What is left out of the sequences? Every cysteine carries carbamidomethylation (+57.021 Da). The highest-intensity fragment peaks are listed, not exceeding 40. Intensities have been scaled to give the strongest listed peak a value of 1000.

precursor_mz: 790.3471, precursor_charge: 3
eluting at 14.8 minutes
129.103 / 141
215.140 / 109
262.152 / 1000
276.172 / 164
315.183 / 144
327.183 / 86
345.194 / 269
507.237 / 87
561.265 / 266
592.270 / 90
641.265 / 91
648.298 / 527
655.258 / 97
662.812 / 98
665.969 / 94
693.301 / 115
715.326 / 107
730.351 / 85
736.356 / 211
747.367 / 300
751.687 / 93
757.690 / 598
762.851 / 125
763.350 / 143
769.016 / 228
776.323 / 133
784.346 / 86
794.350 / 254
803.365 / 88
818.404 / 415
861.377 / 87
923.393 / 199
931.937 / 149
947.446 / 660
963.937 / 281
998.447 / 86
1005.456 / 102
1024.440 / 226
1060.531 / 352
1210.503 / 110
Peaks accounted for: y2 +SR (262.15), y5 +PSD (561.27), y6 +S (648.30), y7 +V (747.37), y8 +A (818.40), y9 +E (947.45), y10 +L (1060.53), y15^2 (803.37), y18^2 +PSH (963.94), b2 +KF (276.17), b11^2 (655.26), b13^2 +LE (776.32), b15^2 +AV (861.38), y18-CH4SO^2 (931.94), y19-H3PO4^2 (998.45), b3-H3PO4 (345.19), b12-H3PO4^2 (662.81), b14-H3PO4^2 (762.85), b19-H3PO4^2 (1005.46), precursor-H3PO4^3 (757.69), precursor-CH4SO^3 (769.02), precursor-H2O^3 (784.35), b14-H3PO4^2 iso1 (763.35)
Candidate: KFS(+79.97)PSHSSM(+15.99)SHLEAVSPSDSR
Reliability: 85%
Also possible: KFS(+79.97)PSHSSMSH(+15.99)LEAVSPSDSR [10%]
Same sequence; the site is what is uncertain.
Formula: C95H150N29O38PS | Precursor error: +1.7 ppm | Share of listed intensity explained: 74% | Protein match: Histone-lysine N-methyltransferase SETD5 (SETD5, Q9C0A6) | Location: 1129-1149 | Taxon: Homo sapiens | Order not fixed by the main ion series: K1-F2, P4-H6, S7-H11, P17-D19, S20-R21

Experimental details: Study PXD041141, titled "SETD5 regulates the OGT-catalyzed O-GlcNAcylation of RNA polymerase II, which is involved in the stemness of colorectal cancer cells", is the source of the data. The sample was prepared from Homo sapiens. Sample conditions: strain: HEK293T; material: cells, anti-FLAG immunoprecipitate (SETD5 gel band); genotype: Flag-SETD5 and OGT overexpression; treatment: Thiamet-G (OGA inhibitor); extract: anti-FLAG immunoprecipitation, in-gel tryptic digest. Digestion protease: trypsin. Fragmentation by HCD; spectra measured on Orbitrap Fusion Lumos.